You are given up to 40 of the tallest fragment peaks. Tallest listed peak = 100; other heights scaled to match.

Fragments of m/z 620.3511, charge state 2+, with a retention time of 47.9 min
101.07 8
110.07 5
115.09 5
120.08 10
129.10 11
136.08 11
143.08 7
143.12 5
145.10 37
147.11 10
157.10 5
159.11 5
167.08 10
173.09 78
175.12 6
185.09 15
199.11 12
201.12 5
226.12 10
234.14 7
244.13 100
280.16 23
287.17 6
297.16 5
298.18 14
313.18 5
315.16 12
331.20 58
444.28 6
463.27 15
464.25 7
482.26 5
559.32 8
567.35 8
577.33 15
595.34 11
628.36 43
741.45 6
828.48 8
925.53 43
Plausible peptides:
* TAAAPSLPSIPSK | almost certain
Modifications: none
Matched intensity: 85%
Cleavages seen: 10 of 12
Source protein: Protein claret segregational (ncd, P20480)
Residues: 109-121
Residues the ladder does not order: T1-A2, P8-S9
Peak labels:
115.09 → int. AA-CO
129.10 → y1-H2O
143.08 → int. AA
145.10 → a2
147.11 → y1
157.10 → int. PS-CO
167.08 → int. PS-H2O
173.09 → b2
185.09 → int. PS
201.12 → int. SL
226.12 → b3-H2O
234.14 → y2
244.13 → b3
280.16 → int. PSL-H2O
287.17 → a4
297.16 → b4-H2O
298.18 → int. PSL
313.18 → y3-H2O
315.16 → b4
331.20 → y3
444.28 → y4
463.27 → y9²⁺
482.26 → int. PSLPS
595.34 → int. PSLPSI
628.36 → y6
741.45 → y7
828.48 → y8
925.53 → y9

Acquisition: The analysed material came from Drosophila melanogaster. The proteins had been digested by trypsin. Instrument: Q Exactive, HCD.